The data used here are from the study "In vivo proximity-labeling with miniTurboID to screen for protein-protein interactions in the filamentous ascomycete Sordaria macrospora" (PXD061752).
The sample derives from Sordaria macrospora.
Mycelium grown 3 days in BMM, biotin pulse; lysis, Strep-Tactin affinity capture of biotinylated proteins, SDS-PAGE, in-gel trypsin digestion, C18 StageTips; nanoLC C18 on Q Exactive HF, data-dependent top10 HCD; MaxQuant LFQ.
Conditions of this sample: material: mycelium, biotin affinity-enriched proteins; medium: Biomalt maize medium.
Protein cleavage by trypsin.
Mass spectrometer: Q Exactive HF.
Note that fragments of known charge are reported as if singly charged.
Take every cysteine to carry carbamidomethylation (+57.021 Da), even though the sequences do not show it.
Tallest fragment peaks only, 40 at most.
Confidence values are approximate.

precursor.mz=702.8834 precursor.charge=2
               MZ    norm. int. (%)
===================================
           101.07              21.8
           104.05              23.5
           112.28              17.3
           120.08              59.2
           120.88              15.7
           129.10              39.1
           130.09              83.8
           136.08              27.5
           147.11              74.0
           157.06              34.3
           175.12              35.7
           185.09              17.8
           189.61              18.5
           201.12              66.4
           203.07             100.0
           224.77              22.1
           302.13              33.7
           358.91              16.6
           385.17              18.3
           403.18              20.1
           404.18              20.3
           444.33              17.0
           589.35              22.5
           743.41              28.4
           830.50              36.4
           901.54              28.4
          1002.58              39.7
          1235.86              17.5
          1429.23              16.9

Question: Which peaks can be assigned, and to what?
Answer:
* 101.07 = immonium Q
* 129.10 = y1-H2O
* 130.09 = y1-NH3
* 147.11 = y1
* 201.12 = internal VT
* 203.07 = b2
* 302.13 = b3
* 385.17 = b4-H2O
* 403.18 = b4
* 589.35 = y5
* 830.50 = y7
* 901.54 = y8
* 1002.58 = y9

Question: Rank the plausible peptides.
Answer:
* SDVTTAQITELVK | 0.99

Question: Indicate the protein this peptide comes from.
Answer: Uncharacterized protein (SMACR_12071, A0A8S8ZY69), residues 1151 to 1163.

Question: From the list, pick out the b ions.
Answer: b2, b3 and b4.